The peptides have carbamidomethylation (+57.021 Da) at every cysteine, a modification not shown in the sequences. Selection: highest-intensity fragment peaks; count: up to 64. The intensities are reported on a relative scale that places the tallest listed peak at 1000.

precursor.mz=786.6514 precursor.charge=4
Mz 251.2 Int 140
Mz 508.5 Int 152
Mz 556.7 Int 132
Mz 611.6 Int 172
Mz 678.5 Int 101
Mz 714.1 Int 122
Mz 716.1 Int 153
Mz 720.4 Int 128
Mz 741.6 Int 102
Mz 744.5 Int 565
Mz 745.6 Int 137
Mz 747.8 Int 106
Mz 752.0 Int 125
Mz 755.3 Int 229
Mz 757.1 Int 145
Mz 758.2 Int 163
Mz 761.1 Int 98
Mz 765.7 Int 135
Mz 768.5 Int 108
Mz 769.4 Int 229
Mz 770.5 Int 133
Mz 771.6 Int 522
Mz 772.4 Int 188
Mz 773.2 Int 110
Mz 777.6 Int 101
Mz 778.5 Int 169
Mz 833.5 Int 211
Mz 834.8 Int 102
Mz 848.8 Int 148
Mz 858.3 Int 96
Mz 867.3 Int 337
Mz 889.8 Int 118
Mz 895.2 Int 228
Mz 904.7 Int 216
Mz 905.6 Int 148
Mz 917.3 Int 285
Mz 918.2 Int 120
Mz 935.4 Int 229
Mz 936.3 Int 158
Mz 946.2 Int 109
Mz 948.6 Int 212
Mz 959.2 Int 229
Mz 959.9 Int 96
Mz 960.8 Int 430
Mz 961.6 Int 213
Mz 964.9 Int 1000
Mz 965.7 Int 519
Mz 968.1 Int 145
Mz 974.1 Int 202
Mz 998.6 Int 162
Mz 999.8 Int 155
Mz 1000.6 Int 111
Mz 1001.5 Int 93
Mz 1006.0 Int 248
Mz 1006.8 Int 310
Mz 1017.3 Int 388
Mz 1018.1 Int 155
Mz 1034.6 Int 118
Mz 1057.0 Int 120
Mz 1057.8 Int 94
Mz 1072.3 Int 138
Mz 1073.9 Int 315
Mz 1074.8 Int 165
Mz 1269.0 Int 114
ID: KPDKSDDVILLSHNGIYSEQAGWEWKK
P(correct): 0.99
Runners-up: nothing close
PTMs: none; Theoretical neutral mass: 3142.5724 Da; Mass error: +1.3 ppm; Explained intensity: 26%; Cleavages seen: 11 of 26; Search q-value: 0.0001; Organism: Trypanosoma brucei
Explained peaks: 678.5: y(17)³⁺ | 716.1: b(13)-H2O²⁺ or y(18)³⁺ | 833.5: y(6) | 848.8: y(14)²⁺ | 867.3: b(16)²⁺ | 917.3: y(15)²⁺ | 935.4: y(24)³⁺ | 948.6: b(17)²⁺ | 960.8: y(16)²⁺ | 998.6: b(9) | 1006.0: y(26)³⁺ | 1017.3: y(17)²⁺ | 1057.0: b(19)²⁺ | 1073.9: y(18)²⁺

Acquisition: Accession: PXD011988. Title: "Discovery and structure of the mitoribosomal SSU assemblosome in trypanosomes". Source species: Trypanosoma brucei brucei TREU927. Sample conditions: strain: TREU927; material: affinity-purified mitoribosomal small subunit assembly intermediate. Enzyme: trypsin. The experiment used LTQ Orbitrap Elite as its mass spectrometer. Fragment masses are of low resolution, good to about 0.5 m/z.